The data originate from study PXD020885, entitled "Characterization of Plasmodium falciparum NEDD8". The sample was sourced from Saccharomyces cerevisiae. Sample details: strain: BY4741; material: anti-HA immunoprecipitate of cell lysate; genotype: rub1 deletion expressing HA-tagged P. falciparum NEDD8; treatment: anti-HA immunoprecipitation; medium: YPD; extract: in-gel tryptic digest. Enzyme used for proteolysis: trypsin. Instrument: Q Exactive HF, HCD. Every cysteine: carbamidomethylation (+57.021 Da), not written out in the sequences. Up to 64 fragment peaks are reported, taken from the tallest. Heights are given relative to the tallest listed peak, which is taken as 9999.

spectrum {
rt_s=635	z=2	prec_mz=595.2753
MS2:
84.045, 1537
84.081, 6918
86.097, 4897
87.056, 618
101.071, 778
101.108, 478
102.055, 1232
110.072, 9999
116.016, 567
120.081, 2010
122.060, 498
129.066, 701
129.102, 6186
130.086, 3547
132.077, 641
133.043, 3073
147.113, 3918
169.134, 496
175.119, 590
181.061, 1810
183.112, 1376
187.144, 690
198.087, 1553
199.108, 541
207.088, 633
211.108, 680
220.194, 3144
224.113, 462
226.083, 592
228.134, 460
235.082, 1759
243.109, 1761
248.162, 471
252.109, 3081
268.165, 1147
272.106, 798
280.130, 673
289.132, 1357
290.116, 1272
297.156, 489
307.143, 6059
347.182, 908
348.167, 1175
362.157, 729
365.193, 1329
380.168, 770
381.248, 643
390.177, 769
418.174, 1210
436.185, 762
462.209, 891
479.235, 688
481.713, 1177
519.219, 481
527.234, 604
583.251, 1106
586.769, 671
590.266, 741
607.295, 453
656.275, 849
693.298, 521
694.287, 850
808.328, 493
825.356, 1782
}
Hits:
1. LNHNQFECK (prob. 99%)
Modified residues: only the fixed ones; Chemical formula: C50H76N16O16S; Precursor mass error: +1.2 ppm; Bond coverage: 7 of 8; Source protein: DNA-directed RNA polymerase II subunit RPB2 (RPB2, P08518); Protein's organism: Saccharomyces cerevisiae; Residues whose order the peaks leave open: L1-N2
Assigned peaks: 110.072 Imm-H; 84.081 Imm-K-NH3; 129.102 y1-H2O; 307.143 y2; 86.097 Imm-L/I; 147.113 y1; 130.086 y1-NH3; 252.109 internal NH; 133.043 Imm-C(cam); 120.081 Imm-F; 825.356 y6; 243.109 internal NQ; 84.045 Imm-E-H2O; 289.132 y2-H2O; 365.193 b3; 290.116 y2-NH3; 102.055 Imm-E; 418.174 y3-H2O; 481.713 y7++; 348.167 b3-NH3; 583.251 y4; 347.182 b3-H2O; 462.209 b4-NH3; 694.287 y5-NH3; 101.071 Imm-Q; 380.168 internal HNQ; 390.177 internal NQF; 436.185 y3; 590.266 b5-NH3; 479.235 b4; 211.108 b2-NH3; 87.056 Imm-N; 527.234 internal HNQF; 693.298 y5-H2O; 808.328 y6-NH3; 519.219 internal NQFE; 101.108 Imm-K; 224.113 internal NH-CO; 228.134 b2; 607.295 b5